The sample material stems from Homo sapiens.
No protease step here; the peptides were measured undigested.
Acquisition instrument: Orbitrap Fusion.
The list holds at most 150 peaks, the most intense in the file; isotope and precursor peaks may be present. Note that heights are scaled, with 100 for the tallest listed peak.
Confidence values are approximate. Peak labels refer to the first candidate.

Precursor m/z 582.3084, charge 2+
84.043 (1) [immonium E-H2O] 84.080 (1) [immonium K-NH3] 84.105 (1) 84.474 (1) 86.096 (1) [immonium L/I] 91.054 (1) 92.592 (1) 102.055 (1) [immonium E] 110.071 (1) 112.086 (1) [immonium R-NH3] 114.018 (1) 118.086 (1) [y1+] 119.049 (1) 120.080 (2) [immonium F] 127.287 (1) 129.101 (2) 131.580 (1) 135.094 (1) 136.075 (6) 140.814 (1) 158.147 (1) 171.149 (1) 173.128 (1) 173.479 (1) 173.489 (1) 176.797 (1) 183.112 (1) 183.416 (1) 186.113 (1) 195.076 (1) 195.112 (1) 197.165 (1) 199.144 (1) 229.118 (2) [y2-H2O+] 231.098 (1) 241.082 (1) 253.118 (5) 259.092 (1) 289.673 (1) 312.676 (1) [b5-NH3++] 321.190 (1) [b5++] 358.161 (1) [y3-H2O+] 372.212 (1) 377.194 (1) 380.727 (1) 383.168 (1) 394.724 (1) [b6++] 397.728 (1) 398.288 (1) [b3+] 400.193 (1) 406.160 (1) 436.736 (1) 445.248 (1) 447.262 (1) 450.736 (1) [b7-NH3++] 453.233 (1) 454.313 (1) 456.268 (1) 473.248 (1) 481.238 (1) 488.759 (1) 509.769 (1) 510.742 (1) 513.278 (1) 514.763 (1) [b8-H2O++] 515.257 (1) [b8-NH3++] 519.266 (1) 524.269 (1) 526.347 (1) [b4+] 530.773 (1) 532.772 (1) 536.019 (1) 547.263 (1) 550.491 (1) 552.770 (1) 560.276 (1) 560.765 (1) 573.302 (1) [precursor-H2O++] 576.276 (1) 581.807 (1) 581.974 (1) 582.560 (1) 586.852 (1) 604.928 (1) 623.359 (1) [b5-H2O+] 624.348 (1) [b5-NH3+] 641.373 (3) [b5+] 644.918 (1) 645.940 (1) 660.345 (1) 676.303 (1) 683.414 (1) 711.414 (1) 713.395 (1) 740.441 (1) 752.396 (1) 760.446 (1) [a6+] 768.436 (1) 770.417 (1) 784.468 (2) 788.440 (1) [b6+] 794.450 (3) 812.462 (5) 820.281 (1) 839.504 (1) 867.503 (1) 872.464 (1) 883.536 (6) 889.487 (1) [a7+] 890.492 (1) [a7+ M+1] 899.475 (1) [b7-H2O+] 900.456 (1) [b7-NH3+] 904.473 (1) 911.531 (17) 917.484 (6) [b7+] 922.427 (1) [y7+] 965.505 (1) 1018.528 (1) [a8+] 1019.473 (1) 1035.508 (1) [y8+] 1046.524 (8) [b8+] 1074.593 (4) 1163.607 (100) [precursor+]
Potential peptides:
1) KLRQDFEEV (90%)
Mods: none
Formula: C51H82N14O17
Cleavages seen: 8 of 8
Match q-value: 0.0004
Source protein: E3 ubiquitin-protein ligase BRE1A (RNF20, Q5VTR2)
Species: Homo sapiens
Observed mass: 1162.602 Da
Order taken from the database: none
Looks chimeric with: VVVREGATVYA [z=2] - b2+ 199.144, y2+ 253.118, y4+ 453.233, b4+ 454.313, y5+ 524.269, b7+ 711.414, b8+ 812.462, b9+ 911.531, y9+ 965.505, b10+ 1074.593